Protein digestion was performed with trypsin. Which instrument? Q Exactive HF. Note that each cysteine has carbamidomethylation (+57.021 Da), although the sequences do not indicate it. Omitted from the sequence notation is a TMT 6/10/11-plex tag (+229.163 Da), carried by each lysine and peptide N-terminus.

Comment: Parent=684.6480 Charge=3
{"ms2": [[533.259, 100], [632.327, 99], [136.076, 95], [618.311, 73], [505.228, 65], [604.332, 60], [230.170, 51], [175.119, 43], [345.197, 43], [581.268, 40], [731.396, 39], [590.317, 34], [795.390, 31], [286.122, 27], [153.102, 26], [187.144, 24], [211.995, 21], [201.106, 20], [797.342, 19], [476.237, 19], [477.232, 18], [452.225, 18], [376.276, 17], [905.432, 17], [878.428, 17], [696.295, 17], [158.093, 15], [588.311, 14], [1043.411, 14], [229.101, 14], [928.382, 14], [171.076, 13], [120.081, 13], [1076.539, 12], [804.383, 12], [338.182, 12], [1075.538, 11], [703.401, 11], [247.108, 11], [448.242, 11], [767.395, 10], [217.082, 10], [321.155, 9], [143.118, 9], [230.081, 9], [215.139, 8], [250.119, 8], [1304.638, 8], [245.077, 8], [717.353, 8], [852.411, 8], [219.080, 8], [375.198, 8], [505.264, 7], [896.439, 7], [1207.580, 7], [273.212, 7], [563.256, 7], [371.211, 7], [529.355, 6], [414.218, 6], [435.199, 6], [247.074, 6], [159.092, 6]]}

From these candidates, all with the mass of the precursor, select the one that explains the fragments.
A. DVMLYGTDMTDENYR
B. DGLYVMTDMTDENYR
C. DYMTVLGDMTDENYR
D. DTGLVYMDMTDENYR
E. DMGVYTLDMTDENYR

DMGVYTLDMTDENYR, labeled E. Matched ions (b and y): 9 for A, 9 for B, 9 for C, 9 for D and 14 for E.

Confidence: 99%
Assigned peaks:
imm(Y)	136.076
y1-NH3	158.093
y1	175.119
int. TL-CO	187.144
int. TL	215.139
int. TD	217.082
int. DM-CO	219.080
tag ion	230.170
int. DE	245.077
int. DM	247.074
y2-NH3	321.155
y2	338.182
b1	345.197
y3-NH3	435.199
a2	448.242
y3	452.225
b2	476.237
a3	505.264
b3	533.259
y4-H2O	563.256
y4	581.268
a4	604.332
b4	632.327
y5	696.295
a5	767.395
b5	795.390
y6	797.342
b6-H2O	878.428
b6	896.439
y7	928.382
y8	1043.411